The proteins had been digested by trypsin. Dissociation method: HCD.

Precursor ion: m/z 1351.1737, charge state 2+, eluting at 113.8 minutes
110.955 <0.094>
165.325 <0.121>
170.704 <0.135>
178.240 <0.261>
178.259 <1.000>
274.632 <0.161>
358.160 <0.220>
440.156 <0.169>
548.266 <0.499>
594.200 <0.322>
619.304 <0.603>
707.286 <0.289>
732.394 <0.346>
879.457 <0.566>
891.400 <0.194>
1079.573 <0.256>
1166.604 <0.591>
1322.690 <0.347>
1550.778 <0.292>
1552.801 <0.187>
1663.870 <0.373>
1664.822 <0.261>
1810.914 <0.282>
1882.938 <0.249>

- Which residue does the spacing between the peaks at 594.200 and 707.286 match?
  Delta = 113.086; match: leucine or isoleucine (L/I) (residue mass 113.084).

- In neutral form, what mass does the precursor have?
  The expression (m/z − 1.00728) × 2 evaluates to 2700.333 Da.

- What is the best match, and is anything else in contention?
  FSDDEIIAFLNNGVSSLFIASQDAK [99%]

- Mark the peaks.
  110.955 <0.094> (?)
165.325 <0.121> (?)
170.704 <0.135> (?)
178.240 <0.261> (?)
178.259 <1.000> (?)
274.632 <0.161> (?)
358.160 <0.220> (internal-DEI)
440.156 <0.169> (?)
548.266 <0.499> (y5)
594.200 <0.322> (b5)
619.304 <0.603> (y6)
707.286 <0.289> (b6)
732.394 <0.346> (y7)
879.457 <0.566> (y8)
891.400 <0.194> (b8)
1079.573 <0.256> (y10)
1166.604 <0.591> (y11)
1322.690 <0.347> (y13)
1550.778 <0.292> (y15)
1552.801 <0.187> (?)
1663.870 <0.373> (y16)
1664.822 <0.261> (?)
1810.914 <0.282> (y17)
1882.938 <0.249> (?)

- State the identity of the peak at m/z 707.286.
  mz=707.286; ion=b6; description=the first 6 residues (FSDDEI), charge 1+

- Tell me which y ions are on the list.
  y5, y6, y7, y8, y10, y11, y13, y15, y16 and y17.